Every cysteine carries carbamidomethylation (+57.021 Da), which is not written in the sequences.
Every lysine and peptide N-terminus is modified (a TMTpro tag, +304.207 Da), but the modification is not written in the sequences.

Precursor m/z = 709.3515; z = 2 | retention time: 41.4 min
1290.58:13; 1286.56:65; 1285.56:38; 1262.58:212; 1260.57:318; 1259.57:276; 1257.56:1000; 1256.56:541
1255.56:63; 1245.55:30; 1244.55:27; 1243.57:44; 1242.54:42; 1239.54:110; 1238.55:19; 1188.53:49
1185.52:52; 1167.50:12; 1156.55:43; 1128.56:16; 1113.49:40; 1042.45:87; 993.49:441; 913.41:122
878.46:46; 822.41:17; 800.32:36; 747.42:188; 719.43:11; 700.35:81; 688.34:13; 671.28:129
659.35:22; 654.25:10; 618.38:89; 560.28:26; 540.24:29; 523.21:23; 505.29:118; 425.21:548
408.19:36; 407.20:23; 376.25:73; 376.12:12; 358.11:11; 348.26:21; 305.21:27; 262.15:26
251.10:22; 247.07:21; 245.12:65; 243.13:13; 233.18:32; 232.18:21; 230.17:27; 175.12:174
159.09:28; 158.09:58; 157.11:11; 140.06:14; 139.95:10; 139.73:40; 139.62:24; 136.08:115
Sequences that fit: {"AEIEMDYSR": "99%"}
Modified residues: only the fixed ones | Chemical formula: C54[13C]7H97N13[15N]2O21S | Intensity explained: 46% | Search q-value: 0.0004 | From protein: SLIT-ROBO Rho GTPase-activating protein 2 (Srgap2, Q91Z67) | Protein positions: 57-65 | Measured neutral mass: 1416.688 Da | Order taken from the database: none
Peak annotations:
136.08 immonium Y
157.11 y1-H2O
158.09 y1-NH3
175.12 y1
243.13 internal-EI
245.12 y2-NH3
247.07 internal-MD
251.10 internal-YS
262.15 y2
305.21 whole tag
348.26 a1
358.11 internal-EMD-H2O
376.12 internal-EMD
376.25 b1
407.20 y3-H2O
408.19 y3-NH3
425.21 y3
505.29 b2
523.21 y4-NH3
540.24 y4
618.38 b3
654.25 y5-NH3
671.28 y5
700.35 precursor-H2O^2+
719.43 a4
747.42 b4
800.32 y6
878.46 b5
913.41 y7
993.49 b6
1042.45 y8
1128.56 a7
1156.55 b7

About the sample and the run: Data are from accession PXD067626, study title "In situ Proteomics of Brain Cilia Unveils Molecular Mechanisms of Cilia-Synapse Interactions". Organism(s): Mus musculus. Experimental condition: extract: streptavidin-enriched biotinylated proteins; fraction: fraction 2. Digestion of the proteins employed trypsin. Fragmentation | HCD.